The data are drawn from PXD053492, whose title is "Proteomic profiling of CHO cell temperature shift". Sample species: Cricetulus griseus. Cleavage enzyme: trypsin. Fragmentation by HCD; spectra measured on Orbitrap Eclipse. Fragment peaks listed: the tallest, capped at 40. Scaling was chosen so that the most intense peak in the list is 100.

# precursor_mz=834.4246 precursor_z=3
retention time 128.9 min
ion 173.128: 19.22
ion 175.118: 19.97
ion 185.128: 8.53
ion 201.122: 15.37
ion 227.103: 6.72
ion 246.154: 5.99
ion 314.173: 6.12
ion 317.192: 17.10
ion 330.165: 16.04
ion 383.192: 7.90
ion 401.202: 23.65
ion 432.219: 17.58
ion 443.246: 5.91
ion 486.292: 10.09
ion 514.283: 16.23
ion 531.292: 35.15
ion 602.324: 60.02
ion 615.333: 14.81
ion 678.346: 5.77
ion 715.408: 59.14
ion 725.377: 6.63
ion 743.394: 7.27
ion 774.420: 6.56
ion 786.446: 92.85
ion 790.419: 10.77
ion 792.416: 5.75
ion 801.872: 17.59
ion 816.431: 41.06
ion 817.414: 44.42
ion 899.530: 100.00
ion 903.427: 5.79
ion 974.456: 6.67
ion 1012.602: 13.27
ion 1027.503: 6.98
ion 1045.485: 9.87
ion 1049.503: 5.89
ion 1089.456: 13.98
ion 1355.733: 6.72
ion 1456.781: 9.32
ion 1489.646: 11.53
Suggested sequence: SLEALTQC[+57.0215]AATGDGNILALAVDAAR (confident)
Modified residues: carbamidomethylation on C8; Calculated mass: 2500.2592 Da; Mass error: -2.9 ppm; Cleavages seen: 20 of 24; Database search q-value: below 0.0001; Stretches of unproven order: S1-L2, G12-N15
Ions assigned: 173.128 = a2, 175.118 = y1, 185.128 = int(AL), 201.122 = b2, 246.154 = y2, 314.173 = int(LEA), 317.192 = y3, 330.165 = b3, 383.192 = b4-H2O, 401.202 = b4, 432.219 = y4, 486.292 = a5, 514.283 = b5, 531.292 = y5, 602.324 = y6, 615.333 = b6, 715.408 = y7, 725.377 = b7-H2O, 743.394 = b7, 786.446 = y8, 899.530 = y9, 903.427 = b8, 974.456 = b9, 1012.602 = y10, 1045.485 = b10, 1355.733 = y14, 1456.781 = y15, 1489.646 = b15